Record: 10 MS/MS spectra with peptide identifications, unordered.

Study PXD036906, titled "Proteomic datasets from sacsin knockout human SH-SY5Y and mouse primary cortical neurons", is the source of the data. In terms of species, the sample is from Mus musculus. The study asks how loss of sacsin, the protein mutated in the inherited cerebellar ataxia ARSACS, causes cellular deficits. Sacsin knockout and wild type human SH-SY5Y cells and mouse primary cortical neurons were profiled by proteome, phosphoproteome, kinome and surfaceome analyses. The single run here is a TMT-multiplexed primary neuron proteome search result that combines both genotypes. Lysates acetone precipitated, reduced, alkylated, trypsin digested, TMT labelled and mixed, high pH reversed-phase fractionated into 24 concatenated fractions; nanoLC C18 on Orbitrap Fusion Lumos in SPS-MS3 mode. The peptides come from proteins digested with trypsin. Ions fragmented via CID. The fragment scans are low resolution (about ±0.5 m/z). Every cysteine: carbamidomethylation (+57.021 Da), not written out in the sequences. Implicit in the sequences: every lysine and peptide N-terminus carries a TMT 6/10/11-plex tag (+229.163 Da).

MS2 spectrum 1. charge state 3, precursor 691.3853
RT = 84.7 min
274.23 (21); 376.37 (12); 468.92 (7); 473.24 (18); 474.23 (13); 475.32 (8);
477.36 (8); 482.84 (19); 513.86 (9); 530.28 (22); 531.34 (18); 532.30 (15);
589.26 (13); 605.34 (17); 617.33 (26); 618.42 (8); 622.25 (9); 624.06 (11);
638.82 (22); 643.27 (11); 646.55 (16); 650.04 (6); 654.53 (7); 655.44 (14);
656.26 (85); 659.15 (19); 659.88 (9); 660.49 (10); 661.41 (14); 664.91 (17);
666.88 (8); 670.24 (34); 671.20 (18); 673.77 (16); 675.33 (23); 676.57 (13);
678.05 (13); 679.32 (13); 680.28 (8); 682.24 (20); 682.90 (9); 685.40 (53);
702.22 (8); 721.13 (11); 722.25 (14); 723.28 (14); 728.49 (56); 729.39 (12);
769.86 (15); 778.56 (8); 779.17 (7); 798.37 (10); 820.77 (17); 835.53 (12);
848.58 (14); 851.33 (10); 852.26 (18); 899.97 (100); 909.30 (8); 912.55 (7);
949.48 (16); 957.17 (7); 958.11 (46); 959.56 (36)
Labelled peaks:
m/z 274.23: y2 +VR
m/z 617.33: y5 +TLE
m/z 670.24: y11²⁺
m/z 848.58: y12²⁺ +K
m/z 482.84: b4²⁺
m/z 589.26: b6²⁺ +VN
m/z 728.49: b8²⁺ +YD
m/z 779.17: b9²⁺ +T
m/z 899.97: b11²⁺ +LE
m/z 949.48: b12²⁺ +V
m/z 835.53: b3 or b10²⁺
m/z 685.40: p-H2O³⁺
m/z 618.42: y5 isotope
Sequence: FKTEVNYDTLEVR (confidence 0.99)
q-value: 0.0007
Precursor neutral mass: 2071.134 Da
Order not fixed by the main ion series: T3-E4, V5-N6, Y7-D8, L10-E11

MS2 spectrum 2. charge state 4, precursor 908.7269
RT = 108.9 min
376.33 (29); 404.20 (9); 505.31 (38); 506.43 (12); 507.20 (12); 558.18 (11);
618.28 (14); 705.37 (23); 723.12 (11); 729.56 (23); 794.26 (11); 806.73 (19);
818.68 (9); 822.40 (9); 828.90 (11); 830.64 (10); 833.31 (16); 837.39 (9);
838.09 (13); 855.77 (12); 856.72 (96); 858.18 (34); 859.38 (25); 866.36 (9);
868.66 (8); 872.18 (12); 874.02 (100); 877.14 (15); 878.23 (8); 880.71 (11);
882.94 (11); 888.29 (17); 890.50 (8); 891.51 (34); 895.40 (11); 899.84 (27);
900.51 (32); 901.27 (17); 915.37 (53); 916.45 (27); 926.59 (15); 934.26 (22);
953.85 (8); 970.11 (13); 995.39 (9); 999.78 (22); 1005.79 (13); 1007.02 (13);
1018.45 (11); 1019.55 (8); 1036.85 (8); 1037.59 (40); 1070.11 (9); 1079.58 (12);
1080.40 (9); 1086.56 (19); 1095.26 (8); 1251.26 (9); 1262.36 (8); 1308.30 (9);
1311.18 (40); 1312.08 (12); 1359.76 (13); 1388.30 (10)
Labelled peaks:
m/z 376.33: y1 +K
m/z 505.31: y2 +E
m/z 618.28: y3 +L
m/z 705.37: y4 +S
m/z 833.31: y5 +Q
m/z 1018.45: y7 +NA
m/z 1079.58: y17²⁺
m/z 1262.36: y21²⁺
m/z 858.18: b6
m/z 915.37: b7 +G
m/z 837.39: b15²⁺
m/z 1251.26: b22²⁺
m/z 506.43: y2 isotope
m/z 916.45: b7 isotope
m/z 1019.55: y7 isotope
Sequence: ALESVEGPPPPGNQAAEELQQEINAQSLEK (confidence 0.90)
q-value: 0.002
Precursor neutral mass: 3630.878 Da
Order not fixed by the main ion series: A1-E6, P10-N13, Q14-A15, A16-E22, N24-A25

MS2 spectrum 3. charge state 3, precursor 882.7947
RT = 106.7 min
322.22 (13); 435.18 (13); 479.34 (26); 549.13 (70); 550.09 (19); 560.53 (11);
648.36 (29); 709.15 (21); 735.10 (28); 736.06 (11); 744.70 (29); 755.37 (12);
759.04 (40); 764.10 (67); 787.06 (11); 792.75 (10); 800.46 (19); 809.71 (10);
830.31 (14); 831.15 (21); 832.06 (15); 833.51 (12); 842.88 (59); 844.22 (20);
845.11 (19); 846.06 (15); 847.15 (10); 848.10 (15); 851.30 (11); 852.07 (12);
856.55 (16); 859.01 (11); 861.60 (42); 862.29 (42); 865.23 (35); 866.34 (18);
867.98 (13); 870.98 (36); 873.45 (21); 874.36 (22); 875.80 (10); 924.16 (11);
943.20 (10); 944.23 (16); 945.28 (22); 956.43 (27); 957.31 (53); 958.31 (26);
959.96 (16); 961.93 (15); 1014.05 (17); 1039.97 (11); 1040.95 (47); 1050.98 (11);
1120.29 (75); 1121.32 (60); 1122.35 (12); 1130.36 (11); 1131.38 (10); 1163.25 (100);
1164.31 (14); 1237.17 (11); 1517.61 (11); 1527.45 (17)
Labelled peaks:
m/z 435.18: y3 +LFR
m/z 549.13: y4 +N
m/z 648.36: y5 +V
m/z 735.10: y6 +S
m/z 1130.36: y9 +TM[+15.9949]F
m/z 764.10: y13²⁺
m/z 844.22: b6
m/z 957.31: b7 +I
m/z 1120.29: b8 +Y
m/z 709.15: b11²⁺ +PEA
m/z 759.04: b12²⁺ +V
m/z 809.71: b13²⁺ +T
m/z 956.43: b15²⁺ +M[+15.9949]F
m/z 1163.25: b19²⁺
m/z 865.23: y7-NH3
m/z 800.46: b13-H2O²⁺
m/z 550.09: y4 isotope
m/z 736.06: y6 isotope
m/z 866.34: y7-NH3 isotope
m/z 958.31: b7 isotope
m/z 1121.32: b8 isotope
m/z 1131.38: y9 isotope
Sequence: DVVTEAIYPEAVTM[+15.9949]FSVNLFR (confidence 0.90)
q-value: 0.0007
Precursor neutral mass: 2645.362 Da
Order not fixed by the main ion series: D1-A6, P9-A11, M14-F15, F20-R21

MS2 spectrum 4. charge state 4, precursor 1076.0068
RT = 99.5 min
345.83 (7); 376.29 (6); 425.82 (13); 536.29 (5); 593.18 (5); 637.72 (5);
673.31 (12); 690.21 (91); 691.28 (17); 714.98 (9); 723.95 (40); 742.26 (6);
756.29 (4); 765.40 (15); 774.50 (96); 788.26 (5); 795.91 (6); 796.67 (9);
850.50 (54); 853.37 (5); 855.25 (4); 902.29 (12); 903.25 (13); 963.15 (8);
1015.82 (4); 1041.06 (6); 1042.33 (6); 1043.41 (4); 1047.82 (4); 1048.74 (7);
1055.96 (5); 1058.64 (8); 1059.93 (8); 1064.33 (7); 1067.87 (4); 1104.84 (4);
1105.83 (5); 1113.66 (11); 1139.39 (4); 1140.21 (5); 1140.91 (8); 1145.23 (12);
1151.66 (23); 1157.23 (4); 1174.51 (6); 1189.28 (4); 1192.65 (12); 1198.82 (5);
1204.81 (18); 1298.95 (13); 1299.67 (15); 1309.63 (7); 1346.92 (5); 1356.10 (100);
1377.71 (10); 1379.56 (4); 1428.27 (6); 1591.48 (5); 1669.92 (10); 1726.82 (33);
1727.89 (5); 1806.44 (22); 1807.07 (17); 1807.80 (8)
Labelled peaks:
m/z 376.29: y1 +K
m/z 536.29: y2 +C
m/z 593.18: y3 +G
m/z 690.21: y4 +P
m/z 345.83: y4²⁺
m/z 850.50: y5 +C
m/z 425.82: y5²⁺
m/z 963.15: y6 +L
m/z 1591.48: y11
m/z 796.67: y11²⁺
m/z 1377.71: y20²⁺
m/z 1428.27: y21²⁺ +T
m/z 1145.23: b8
m/z 637.72: b9²⁺ +E
m/z 723.95: b11²⁺ +AT
m/z 774.50: b12²⁺ +T
m/z 903.25: b14²⁺ +PC
m/z 1104.84: b17²⁺ +PFC
m/z 1298.95: b20²⁺ +QFL
m/z 1356.10: b21²⁺ +L
m/z 1669.92: b26²⁺
m/z 1806.44: b28²⁺ +LC
m/z 765.40: b12-H2O²⁺
m/z 1015.82: b16-H2O²⁺
m/z 673.31: b10²⁺ or y4-NH3
m/z 691.28: y4 isotope
Sequence: RPDTSETEEATTPCPFCQFLLPECELLCPGCK (confidence 0.90)
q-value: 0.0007
Precursor neutral mass: 4299.998 Da
Order not fixed by the main ion series: R1-E8, A10-T11, P13-C14, P15-C17, Q18-L20, P22-L26

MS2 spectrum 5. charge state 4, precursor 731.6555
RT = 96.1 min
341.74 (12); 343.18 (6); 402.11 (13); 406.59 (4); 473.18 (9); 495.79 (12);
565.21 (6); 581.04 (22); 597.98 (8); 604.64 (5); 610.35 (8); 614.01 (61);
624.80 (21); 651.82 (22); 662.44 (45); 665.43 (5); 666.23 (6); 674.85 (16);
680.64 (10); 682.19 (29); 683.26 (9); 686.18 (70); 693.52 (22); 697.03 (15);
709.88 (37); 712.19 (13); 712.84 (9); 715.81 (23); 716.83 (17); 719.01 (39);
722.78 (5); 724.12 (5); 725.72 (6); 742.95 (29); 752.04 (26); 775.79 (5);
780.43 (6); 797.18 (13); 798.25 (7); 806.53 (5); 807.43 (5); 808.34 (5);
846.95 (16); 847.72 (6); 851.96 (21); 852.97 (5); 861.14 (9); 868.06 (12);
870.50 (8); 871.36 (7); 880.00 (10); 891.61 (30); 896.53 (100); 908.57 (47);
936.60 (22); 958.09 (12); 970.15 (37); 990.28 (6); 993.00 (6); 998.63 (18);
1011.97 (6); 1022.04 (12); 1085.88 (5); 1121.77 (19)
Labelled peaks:
m/z 343.18: y3 +PAR
m/z 682.19: y6 +PEL
m/z 341.74: y6²⁺
m/z 797.18: y7 +D
m/z 880.00: b14²⁺
m/z 936.60: b15²⁺ +L
m/z 993.00: b16²⁺ +L
m/z 1121.77: b19²⁺ +AAD
m/z 665.43: y6-NH3
m/z 780.43: y7-NH3
m/z 610.35: b4-NH3
m/z 683.26: y6 isotope
m/z 798.25: y7 isotope
Sequence: ALVNLAADPNVHWQLLAADPELPAR (confidence 0.90)
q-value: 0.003
Precursor neutral mass: 2922.593 Da
Order not fixed by the main ion series: A1-Q14, P20-L22, P23-R25

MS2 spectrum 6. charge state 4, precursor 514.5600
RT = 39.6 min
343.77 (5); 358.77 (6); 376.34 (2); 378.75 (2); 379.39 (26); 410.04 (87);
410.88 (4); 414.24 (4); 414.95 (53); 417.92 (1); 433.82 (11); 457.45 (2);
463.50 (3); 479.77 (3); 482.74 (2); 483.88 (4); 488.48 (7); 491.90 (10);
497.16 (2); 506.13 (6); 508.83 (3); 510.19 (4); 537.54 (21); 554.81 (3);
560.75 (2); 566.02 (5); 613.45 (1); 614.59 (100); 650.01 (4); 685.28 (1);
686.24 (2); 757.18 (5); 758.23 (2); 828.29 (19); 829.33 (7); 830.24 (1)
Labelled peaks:
m/z 537.54: y6²⁺
m/z 566.02: y7²⁺ +G
m/z 614.59: y8²⁺ +P
m/z 410.04: y8³⁺
m/z 650.01: y9²⁺ +A
m/z 433.82: y9³⁺
m/z 686.24: b4
m/z 757.18: b5 +A
m/z 379.39: b5²⁺
m/z 828.29: b6 +A
m/z 414.95: b6²⁺
m/z 491.90: b8²⁺ +PG
m/z 758.23: b5 isotope
m/z 829.33: b6 isotope
Sequence: QEQAAAPGPAATKK (confidence 0.99)
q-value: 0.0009
Precursor neutral mass: 2054.211 Da
Order not fixed by the main ion series: Q1-A4, P9-K14

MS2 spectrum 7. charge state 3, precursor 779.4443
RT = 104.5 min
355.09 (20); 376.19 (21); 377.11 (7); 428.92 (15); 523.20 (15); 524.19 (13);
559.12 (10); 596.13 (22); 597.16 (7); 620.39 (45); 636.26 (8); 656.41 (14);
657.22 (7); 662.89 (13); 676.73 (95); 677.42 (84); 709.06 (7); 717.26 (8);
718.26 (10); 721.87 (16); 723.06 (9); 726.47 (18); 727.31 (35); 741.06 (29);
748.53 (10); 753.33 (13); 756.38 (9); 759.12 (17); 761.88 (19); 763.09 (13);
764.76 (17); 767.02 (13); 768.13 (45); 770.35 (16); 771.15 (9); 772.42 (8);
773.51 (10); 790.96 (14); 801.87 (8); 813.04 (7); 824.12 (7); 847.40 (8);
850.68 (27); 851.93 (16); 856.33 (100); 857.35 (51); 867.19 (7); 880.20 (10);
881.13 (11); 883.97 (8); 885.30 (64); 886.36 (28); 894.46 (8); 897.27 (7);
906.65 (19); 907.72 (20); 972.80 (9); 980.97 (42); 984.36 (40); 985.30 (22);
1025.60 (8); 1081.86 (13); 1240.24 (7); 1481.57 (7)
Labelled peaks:
m/z 559.12: y5
m/z 759.12: y7 +SI
m/z 856.33: y8 +P
m/z 428.92: y8²⁺
m/z 984.36: y9 +Q
m/z 726.47: y13²⁺
m/z 772.42: b4
m/z 885.30: b5 +L
m/z 620.39: b8²⁺ +PEQ
m/z 676.73: b9²⁺ +I
m/z 741.06: b10²⁺ +Q
m/z 1081.86: b17²⁺
m/z 717.26: y13-H2O²⁺
m/z 867.19: b5-H2O
m/z 773.51: p-H2O³⁺
m/z 857.35: y8 isotope
m/z 886.36: b5 isotope
m/z 985.30: y9 isotope
Sequence: LQWDLPEQIQPSISLALR (confidence 0.90)
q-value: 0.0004
Precursor neutral mass: 2335.311 Da
Order not fixed by the main ion series: L1-D4, P6-Q8, S12-I13, S14-L17

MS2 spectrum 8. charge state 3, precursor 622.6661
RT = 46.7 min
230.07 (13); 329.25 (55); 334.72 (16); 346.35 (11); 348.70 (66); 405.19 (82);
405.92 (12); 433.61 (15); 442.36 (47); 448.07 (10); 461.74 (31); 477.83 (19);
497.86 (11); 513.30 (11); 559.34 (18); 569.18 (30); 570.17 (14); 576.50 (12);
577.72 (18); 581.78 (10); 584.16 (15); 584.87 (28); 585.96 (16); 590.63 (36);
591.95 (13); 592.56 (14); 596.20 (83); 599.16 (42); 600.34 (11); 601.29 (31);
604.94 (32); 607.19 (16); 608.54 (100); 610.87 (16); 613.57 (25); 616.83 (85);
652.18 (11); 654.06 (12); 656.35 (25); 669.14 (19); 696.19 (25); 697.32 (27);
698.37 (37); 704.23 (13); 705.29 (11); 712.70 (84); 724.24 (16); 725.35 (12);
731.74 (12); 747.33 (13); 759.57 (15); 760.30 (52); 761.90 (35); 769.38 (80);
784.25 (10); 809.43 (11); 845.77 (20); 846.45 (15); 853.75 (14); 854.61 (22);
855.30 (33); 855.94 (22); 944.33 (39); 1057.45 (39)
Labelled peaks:
m/z 329.25: y3 +PGR
m/z 442.36: y4 +L
m/z 784.25: y7 +DNL
m/z 944.33: y8 +C
m/z 1057.45: y9 +I
m/z 559.34: b3 +SNQ
m/z 696.19: b4 +H
m/z 348.70: b4²⁺
m/z 809.43: b5 +L
m/z 405.19: b5²⁺
m/z 461.74: b6²⁺ +I
m/z 599.16: b8²⁺ +CD
m/z 656.35: b9²⁺ +N
m/z 712.70: b10²⁺ +L
m/z 769.38: b11²⁺ +L
m/z 846.45: b13²⁺ +PG
m/z 616.83: p-H2O³⁺
Sequence: SNQHLICDNLLPGR (confidence 0.99)
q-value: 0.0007
Precursor neutral mass: 1864.976 Da
Order not fixed by the main ion series: S1-Q3, P12-G13

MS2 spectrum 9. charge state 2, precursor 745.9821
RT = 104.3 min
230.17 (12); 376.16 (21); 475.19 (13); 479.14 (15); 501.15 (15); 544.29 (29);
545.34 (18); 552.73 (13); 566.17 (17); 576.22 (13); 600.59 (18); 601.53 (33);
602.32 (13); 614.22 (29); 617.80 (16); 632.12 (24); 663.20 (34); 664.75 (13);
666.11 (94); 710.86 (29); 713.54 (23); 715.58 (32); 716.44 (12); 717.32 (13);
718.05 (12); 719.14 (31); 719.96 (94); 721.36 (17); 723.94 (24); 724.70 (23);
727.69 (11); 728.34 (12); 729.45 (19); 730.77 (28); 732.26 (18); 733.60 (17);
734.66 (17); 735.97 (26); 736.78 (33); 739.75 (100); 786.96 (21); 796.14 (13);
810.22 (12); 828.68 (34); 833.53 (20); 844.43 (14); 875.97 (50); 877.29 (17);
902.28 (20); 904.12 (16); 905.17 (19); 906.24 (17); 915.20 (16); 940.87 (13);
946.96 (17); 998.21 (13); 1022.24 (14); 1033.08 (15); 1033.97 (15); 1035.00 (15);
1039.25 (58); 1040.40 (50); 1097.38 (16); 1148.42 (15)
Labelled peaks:
m/z 376.16: y1 +K
m/z 475.19: y2 +V
m/z 576.22: y3 +T
m/z 663.20: y4 +S
m/z 877.29: y6 +TL
m/z 1148.42: y9 +SAL
m/z 501.15: b3 +LSA
m/z 614.22: b4 +L
m/z 715.58: b5 +T
m/z 828.68: b6 +L
m/z 736.78: p-H2O²⁺
m/z 716.44: b5 isotope
Sequence: LSALTLSTVK (confidence 0.99)
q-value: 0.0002
Precursor neutral mass: 1489.950 Da
Order not fixed by the main ion series: S2-A3

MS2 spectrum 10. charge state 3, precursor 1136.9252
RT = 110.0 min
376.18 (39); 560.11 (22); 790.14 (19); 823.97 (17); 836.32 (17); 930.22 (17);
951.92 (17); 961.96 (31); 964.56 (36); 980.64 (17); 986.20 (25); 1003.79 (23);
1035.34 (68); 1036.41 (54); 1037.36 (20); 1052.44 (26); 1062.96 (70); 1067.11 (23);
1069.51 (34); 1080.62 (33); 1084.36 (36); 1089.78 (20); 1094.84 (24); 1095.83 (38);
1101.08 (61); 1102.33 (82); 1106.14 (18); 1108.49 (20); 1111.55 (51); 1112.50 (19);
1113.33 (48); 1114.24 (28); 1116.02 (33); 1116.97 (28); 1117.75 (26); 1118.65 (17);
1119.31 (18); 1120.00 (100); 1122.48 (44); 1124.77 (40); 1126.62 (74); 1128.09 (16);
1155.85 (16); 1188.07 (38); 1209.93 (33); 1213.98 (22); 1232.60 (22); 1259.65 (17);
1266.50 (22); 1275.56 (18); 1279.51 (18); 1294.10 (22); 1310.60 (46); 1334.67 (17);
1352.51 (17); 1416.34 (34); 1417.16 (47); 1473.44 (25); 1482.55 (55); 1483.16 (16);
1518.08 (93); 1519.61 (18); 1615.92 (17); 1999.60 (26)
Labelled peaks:
m/z 376.18: y1 +K
m/z 1188.07: y18²⁺
m/z 1294.10: y21²⁺ +AAA
m/z 1417.16: y24²⁺ +GST
m/z 964.56: b8
m/z 1035.34: b9 +A
m/z 1519.61: b13
m/z 1089.78: b18²⁺
m/z 1310.60: b22²⁺
m/z 1080.62: b18-H2O²⁺
m/z 560.11: y3 or y8²⁺
m/z 1036.41: b9 isotope
Sequence: IFSGSTAAAPEEEPFEVWLEQATEIAK (confidence 0.90)
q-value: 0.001
Precursor neutral mass: 3407.754 Da
Order not fixed by the main ion series: I1-S3, G4-T6, P10-E13, P14-W18, L19-A22, T23-A26